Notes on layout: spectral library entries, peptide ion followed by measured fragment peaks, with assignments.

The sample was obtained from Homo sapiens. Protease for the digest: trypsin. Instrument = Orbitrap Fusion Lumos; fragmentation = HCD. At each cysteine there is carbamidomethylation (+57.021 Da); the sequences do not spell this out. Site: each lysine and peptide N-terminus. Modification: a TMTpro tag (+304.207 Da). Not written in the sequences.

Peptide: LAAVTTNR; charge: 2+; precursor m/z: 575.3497
[
110.071  10%;
158.092  5% (y1-NH3);
175.119  24% (y1);
178.408  82%;
230.170  15%;
233.180  4%;
255.109  4%;
272.135  11% (y2-NH3);
289.162  3% (y2);
305.214  13% (tag ion);
323.224  5%;
356.156  4%;
371.743  4%;
373.183  4% (y3-NH3);
390.303  7% (a1);
392.246  5%;
406.263  6%;
418.299  19% (b1);
451.320  10%;
474.230  6% (y4-NH3);
489.336  12% (b2);
491.257  6% (y4);
505.330  5%;
519.346  12%;
522.358  6%;
543.342  4%;
543.844  12%;
553.336  15%;
560.373  25% (b3);
566.343  7% (precursor-H2O++);
566.837  7% (precursor-NH3++);
590.324  4% (y5);
645.426  13%;
647.405  11%;
659.441  21% (b4);
661.362  8% (y6);
725.378  7%;
732.399  24% (y7);
742.477  4% (b5-H2O);
760.488  11% (b5);
775.462  4%;
776.466  7%;
843.525  4% (b6-H2O);
845.483  7%;
861.534  4% (b6);
904.525  6%;
917.517  7%;
920.527  14%;
944.527  4%;
950.544  4%;
970.535  4%;
971.530  12%;
974.540  6%;
976.550  8%;
977.546  10%;
987.557  35%;
988.554  86%;
989.553  99%;
992.563  64%;
993.568  78%;
994.571  100%;
1016.549  6%;
1018.551  5%;
1019.554  7%
]
Confidence: 99%

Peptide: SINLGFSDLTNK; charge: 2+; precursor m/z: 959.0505
[
178.407  100%;
178.414  6%;
230.170  31%;
233.180  11%;
305.214  23% (tag ion);
388.288  14%;
392.246  42% (b1);
451.320  32% (y1);
477.336  8% (a2);
505.331  21% (b2);
565.363  21% (y2);
619.374  36% (b3);
666.411  21% (y3);
667.414  23%;
704.463  9% (a4);
705.467  11%;
732.458  20% (b4);
733.461  23%;
779.495  19% (y4);
780.499  28%;
789.480  13% (b5);
790.482  16%;
895.525  10%;
909.554  8%;
936.548  10% (b6);
937.549  16%;
938.552  17%;
951.549  26%;
952.042  42%;
981.555  8% (y6);
982.558  16%;
983.560  18%;
1129.626  6%;
1130.627  8%;
1138.607  7% (b8);
1139.610  25%;
1140.612  39%;
1185.643  9% (y8);
1186.647  21%;
1187.649  33%;
1252.694  8%;
1253.697  15%;
1299.732  9%;
1300.733  10%;
1354.745  12%;
1414.777  20%;
1468.785  13%;
1469.788  14%;
1528.860  9%;
1614.893  7%;
1615.896  9%;
1687.933  8%;
1689.937  8%;
1690.939  13%;
1740.951  13%;
1744.954  10%;
1745.959  14%;
1746.963  17%;
1757.970  24%;
1758.966  61%;
1759.967  78%;
1762.978  54%;
1763.981  65%;
1764.984  81%
]
Confidence: 99%

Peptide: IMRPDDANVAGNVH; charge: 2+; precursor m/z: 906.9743
[
110.071  14% (imm(H));
156.077  36% (y1);
178.400  4%;
178.406  100%;
178.413  32%;
178.416  4%;
230.170  3%;
255.145  8% (y2);
426.209  7% (y4);
451.320  5%;
497.246  4% (y5);
516.778  3%;
522.357  7%;
634.318  2%;
635.442  4%;
644.855  4%;
658.851  3% (b9++);
694.370  7% (b10++);
705.440  2% (b3);
722.881  10% (b11++);
757.391  3%;
765.904  5%;
779.901  38% (b12++);
815.438  4%;
829.435  10% (b13++);
830.970  2%;
843.445  3%;
848.413  5%;
865.982  3%;
874.488  4%;
874.987  47%;
897.970  7% (precursor-H2O++);
898.458  8% (precursor-NH3++);
900.559  7%;
912.413  3%;
917.519  8% (b5);
986.476  2%;
1032.545  12% (b6);
1113.524  2%;
1114.531  4%;
1217.623  4% (b8);
1227.615  4%;
1288.695  5% (a9);
1298.655  3%;
1316.691  3% (b9);
1359.737  4% (a10);
1387.728  6% (b10);
1444.754  4% (b11);
1530.797  6% (a12);
1558.791  16% (b12);
1586.833  3%;
1587.828  7%;
1588.827  9%;
1590.835  4%;
1591.833  6%;
1593.845  7%;
1629.865  24%;
1650.794  3%;
1651.803  7%;
1652.802  9%;
1655.800  4%;
1656.815  5%;
1657.838  13%;
1820.963  3%
]
Confidence: 99%